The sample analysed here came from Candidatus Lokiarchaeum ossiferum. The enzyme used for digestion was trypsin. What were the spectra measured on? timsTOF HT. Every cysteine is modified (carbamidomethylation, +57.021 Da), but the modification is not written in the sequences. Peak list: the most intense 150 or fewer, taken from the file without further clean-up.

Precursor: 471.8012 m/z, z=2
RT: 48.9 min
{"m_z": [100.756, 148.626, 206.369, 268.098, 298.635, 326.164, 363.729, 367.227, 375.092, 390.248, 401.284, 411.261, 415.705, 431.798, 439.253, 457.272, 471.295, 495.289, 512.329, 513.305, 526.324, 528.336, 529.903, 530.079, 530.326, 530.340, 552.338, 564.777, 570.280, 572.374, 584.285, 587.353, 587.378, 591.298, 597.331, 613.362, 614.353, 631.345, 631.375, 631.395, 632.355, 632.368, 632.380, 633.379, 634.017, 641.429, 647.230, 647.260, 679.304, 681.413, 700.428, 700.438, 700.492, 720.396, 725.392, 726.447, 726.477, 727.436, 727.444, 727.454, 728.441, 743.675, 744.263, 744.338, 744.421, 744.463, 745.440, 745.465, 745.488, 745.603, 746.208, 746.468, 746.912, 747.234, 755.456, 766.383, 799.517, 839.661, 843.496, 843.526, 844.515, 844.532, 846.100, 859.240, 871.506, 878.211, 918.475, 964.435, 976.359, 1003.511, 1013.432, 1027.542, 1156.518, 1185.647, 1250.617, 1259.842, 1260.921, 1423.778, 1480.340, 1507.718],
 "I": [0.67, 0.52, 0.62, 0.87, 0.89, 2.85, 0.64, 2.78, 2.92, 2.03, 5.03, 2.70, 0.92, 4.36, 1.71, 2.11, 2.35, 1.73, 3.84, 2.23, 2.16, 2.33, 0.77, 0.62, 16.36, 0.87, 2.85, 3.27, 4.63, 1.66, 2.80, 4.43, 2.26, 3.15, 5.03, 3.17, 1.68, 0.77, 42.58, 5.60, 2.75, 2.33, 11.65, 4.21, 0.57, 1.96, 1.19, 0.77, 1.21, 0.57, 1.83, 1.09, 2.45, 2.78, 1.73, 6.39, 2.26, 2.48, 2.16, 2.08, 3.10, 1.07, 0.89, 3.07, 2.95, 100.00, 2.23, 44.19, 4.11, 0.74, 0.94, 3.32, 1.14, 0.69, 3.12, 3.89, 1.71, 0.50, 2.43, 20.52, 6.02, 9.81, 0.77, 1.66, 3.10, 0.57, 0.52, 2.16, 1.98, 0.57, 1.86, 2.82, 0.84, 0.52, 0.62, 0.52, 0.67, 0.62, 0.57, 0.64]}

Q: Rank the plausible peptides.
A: VVLTELLR
Assignment confidence: 0.99
Other contenders: nothing close

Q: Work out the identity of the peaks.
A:
* 401.284 = y3
* 530.326 = y4
* 631.375 = y5
* 744.463 = y6
* 843.526 = y7
* 513.305 = y4-NH3
* 613.362 = y5-H2O
* 614.353 = y5-NH3
* 726.447 = y6-H2O
* 727.436 = y6-NH3
* 363.729 = y6-H2O^2
* 727.444 = y6-H2O 13C
* 745.465 = y6 13C
* 844.532 = y7 13C

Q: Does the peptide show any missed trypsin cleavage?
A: None were missed.